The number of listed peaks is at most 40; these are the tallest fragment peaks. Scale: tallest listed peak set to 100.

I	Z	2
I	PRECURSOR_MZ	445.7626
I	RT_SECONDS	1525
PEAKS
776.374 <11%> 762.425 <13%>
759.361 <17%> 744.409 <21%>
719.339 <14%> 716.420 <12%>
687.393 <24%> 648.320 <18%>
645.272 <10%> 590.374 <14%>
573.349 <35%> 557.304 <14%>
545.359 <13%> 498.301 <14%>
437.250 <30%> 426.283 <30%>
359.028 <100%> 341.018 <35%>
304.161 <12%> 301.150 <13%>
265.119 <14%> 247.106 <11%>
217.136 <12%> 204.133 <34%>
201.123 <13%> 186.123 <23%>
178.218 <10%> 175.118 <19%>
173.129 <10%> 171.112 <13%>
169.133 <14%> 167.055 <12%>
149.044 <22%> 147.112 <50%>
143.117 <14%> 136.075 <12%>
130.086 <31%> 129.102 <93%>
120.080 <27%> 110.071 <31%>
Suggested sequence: RVAVFNGK 0.98
Theoretical neutral mass: 889.5134 Da
Precursor mass error: -3.1 ppm
Matched intensity: 46%
Neutral mass: 889.511 Da
Ions assigned: {"y(1)-H2O": 129.102, "y(1)": 147.112, "b(5)": 573.349, "y(2)": 204.133, "y(1)-NH3": 130.086, "b(4)": 426.283, "parent-NH3(2+)": 437.250, "immonium F": 120.080, "b(6)": 687.393, "y(2)-H2O": 186.123, "b(7)": 744.409, "y(3)-NH3": 301.150, "a(7)": 716.420}

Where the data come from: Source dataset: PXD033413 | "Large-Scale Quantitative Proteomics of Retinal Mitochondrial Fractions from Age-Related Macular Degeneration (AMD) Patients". Sample from Homo sapiens. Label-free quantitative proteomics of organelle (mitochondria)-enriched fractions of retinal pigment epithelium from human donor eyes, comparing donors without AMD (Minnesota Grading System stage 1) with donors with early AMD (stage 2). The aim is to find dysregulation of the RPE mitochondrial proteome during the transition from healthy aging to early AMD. Recorded for this sample: material: retinal pigment epithelium, organelle-enriched fraction; clinical group: early AMD (Minnesota Grading System stage 2). Digestion was done with trypsin. The instrument used was Orbitrap Fusion Lumos.